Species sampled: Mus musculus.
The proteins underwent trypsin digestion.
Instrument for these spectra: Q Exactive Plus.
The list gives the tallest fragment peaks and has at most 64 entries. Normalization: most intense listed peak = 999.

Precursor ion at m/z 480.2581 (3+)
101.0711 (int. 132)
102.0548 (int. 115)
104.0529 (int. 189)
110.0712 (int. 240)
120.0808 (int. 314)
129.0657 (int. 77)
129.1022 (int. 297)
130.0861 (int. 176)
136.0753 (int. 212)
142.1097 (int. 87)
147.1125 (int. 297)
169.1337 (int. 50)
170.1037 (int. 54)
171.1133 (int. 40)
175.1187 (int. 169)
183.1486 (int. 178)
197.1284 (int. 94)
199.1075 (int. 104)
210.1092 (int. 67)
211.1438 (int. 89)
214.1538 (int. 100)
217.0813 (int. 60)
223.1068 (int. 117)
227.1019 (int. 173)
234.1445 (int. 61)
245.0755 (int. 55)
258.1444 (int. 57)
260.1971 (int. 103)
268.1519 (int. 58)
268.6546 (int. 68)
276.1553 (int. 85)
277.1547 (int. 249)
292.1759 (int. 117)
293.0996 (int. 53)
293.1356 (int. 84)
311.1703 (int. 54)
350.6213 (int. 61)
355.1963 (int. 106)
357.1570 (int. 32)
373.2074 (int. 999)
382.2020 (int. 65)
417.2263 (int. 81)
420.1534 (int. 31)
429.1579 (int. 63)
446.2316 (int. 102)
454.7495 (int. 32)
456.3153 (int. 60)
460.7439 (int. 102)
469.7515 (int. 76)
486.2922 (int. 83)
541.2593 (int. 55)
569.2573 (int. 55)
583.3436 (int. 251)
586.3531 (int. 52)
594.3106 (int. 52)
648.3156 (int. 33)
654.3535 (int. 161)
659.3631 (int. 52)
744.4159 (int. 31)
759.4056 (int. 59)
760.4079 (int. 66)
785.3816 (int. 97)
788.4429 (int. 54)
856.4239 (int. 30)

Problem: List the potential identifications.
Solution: IKEEPGMAPIPEK
Assignment confidence: confident, 99%

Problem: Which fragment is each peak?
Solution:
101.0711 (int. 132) none
102.0548 (int. 115) imm. E
104.0529 (int. 189) imm. M
110.0712 (int. 240) none
120.0808 (int. 314) none
129.0657 (int. 77) none
129.1022 (int. 297) y1-H2O
130.0861 (int. 176) y1-NH3
136.0753 (int. 212) none
142.1097 (int. 87) none
147.1125 (int. 297) y1
169.1337 (int. 50) none
170.1037 (int. 54) none
171.1133 (int. 40) none
175.1187 (int. 169) none
183.1486 (int. 178) none
197.1284 (int. 94) none
199.1075 (int. 104) none
210.1092 (int. 67) none
211.1438 (int. 89) none
214.1538 (int. 100) none
217.0813 (int. 60) none
223.1068 (int. 117) none
227.1019 (int. 173) none
234.1445 (int. 61) none
245.0755 (int. 55) none
258.1444 (int. 57) y2-H2O
260.1971 (int. 103) none
268.1519 (int. 58) none
268.6546 (int. 68) none
276.1553 (int. 85) y2
277.1547 (int. 249) none
292.1759 (int. 117) y5(2+)
293.0996 (int. 53) none
293.1356 (int. 84) none
311.1703 (int. 54) none
350.6213 (int. 61) none
355.1963 (int. 106) y3-H2O
357.1570 (int. 32) internal PGMA
373.2074 (int. 999) y3
382.2020 (int. 65) none
417.2263 (int. 81) none
420.1534 (int. 31) none
429.1579 (int. 63) none
446.2316 (int. 102) none
454.7495 (int. 32) none
456.3153 (int. 60) none
460.7439 (int. 102) none
469.7515 (int. 76) none
486.2922 (int. 83) y4
541.2593 (int. 55) none
569.2573 (int. 55) none
583.3436 (int. 251) y5
586.3531 (int. 52) none
594.3106 (int. 52) none
648.3156 (int. 33) none
654.3535 (int. 161) none
659.3631 (int. 52) none
744.4159 (int. 31) none
759.4056 (int. 59) none
760.4079 (int. 66) none
785.3816 (int. 97) b7
788.4429 (int. 54) none
856.4239 (int. 30) b8

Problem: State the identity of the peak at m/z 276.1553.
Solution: m/z 276.1553 is y2: the last 2 residues (EK), charge 1+.

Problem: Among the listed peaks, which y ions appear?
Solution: y1, y2, y3, y4 and y5.